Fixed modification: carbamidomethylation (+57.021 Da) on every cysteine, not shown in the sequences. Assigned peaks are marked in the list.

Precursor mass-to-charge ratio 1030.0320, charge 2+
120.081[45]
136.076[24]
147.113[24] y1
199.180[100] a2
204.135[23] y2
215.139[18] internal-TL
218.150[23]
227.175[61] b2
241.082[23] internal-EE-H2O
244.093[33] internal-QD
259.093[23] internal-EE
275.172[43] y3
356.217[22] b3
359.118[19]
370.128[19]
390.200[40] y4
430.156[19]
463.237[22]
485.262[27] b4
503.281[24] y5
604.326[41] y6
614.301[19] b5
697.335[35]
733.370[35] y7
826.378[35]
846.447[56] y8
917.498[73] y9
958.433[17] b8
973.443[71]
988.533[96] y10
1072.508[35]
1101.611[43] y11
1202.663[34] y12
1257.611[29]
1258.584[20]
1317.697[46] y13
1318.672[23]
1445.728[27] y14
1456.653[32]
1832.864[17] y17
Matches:
1) LIEEEQDTLAALETLDAGK [firm, 99%]
Modifications: none
Molecular formula: C88H147N21O35
Theoretical neutral mass: 2058.0368 Da
Precursor neutral mass: 2058.049 Da
Residues whose order the peaks leave open: none

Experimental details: The proteins had been digested by trypsin. Fragmentation technique: HCD.